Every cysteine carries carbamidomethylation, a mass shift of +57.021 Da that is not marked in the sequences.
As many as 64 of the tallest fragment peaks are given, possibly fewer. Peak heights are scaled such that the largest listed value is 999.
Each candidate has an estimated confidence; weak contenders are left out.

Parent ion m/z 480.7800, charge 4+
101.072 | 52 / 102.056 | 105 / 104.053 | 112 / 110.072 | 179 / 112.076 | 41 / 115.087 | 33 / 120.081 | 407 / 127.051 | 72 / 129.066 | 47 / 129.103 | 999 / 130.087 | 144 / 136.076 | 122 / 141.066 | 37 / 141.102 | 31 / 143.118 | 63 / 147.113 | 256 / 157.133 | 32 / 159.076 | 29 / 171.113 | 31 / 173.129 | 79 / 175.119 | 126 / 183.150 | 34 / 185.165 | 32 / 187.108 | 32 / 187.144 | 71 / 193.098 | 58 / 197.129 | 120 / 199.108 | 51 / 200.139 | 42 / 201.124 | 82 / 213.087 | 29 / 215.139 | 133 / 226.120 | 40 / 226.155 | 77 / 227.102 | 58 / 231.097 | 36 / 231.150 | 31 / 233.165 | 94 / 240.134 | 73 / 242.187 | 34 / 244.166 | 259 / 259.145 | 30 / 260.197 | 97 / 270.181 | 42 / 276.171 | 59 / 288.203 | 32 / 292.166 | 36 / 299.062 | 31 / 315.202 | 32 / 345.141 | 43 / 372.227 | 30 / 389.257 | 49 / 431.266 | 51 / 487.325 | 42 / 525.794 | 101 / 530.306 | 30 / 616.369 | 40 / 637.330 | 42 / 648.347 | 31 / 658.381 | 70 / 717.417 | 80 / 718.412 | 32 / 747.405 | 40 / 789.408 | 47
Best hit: KFIASIEKEKDSLGNLK
Conf.: 90%
Modified residues: none | Calculated mass: 1919.0728 Da | Error: +9.4 ppm | Cleavages seen: 5 of 16 | Source protein: Nesprin-2 (SYNE2, Q8WXH0) | Position in protein: 2562-2578 | Precursor neutral mass: 1919.091 Da | Order taken from the database: K1-F2, A4-L13, G14-N15
Explained peaks: y1 +K at 147.11, y2 +L at 260.20, y4 +GN at 431.27, b2 +KF at 276.17, b3 +I at 389.26, y1-H2O at 129.10, y1-NH3 at 130.09, y2-H2O at 242.19, b2-NH3 at 259.15, b3-NH3 at 372.23, b5-NH3 at 530.31, Imm-E at 102.06, Imm-F at 120.08

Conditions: The sample is from Homo sapiens. Digested with trypsin. Note that fragmentation was by HCD.